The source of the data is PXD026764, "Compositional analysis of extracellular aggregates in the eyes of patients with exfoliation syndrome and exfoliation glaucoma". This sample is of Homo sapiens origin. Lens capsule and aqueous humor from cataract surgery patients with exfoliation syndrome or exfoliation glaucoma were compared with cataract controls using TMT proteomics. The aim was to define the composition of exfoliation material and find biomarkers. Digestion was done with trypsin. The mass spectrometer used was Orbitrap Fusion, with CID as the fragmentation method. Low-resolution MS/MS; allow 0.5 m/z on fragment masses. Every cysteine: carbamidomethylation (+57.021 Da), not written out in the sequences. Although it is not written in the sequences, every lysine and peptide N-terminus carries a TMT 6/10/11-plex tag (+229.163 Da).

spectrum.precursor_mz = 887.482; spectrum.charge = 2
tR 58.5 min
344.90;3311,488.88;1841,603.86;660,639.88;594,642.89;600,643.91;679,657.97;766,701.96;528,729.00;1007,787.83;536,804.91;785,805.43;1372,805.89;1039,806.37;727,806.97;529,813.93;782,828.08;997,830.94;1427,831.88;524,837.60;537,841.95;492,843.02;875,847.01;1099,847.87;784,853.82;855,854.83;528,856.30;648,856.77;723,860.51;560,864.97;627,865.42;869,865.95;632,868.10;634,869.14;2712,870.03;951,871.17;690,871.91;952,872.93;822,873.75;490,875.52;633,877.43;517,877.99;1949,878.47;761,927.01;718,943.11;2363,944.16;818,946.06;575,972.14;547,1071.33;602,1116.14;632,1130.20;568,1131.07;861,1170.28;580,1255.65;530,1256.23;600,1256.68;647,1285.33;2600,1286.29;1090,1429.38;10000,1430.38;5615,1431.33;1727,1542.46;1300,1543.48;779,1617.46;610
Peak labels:
- y5+, 488.88
- y6+, 603.86
- y8+, 830.94
- y9+, 946.06
- y11+, 1116.14
- b4+, 657.97
- b5+, 729.00
- b6+, 828.08
- b7+, 943.11
- b8+, 1071.33
- b9+, 1170.28
- b10+, 1285.33
- b13+, 1542.46
- y8-NH3+, 813.93
- prec-H2O++, 877.99
- y8+ 13C, 831.88
- b7+ 13C, 944.16
- b10+ 13C, 1286.29
- b13+ 13C, 1543.48
Interpretation: LTTIAVDQVDAADGR 0.98
Modifications: only the fixed ones; Chemical formula: C72[13C]4H129N20[15N]O27; Monoisotopic mass: 1772.9471 Da; Share of listed intensity explained: 29%; Backbone bonds with an ion: 8 of 14; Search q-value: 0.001; Organism: Homo sapiens; Precursor neutral mass: 1772.949 Da; Residues the ladder does not order: L1-I4, A11-D13, G14-R15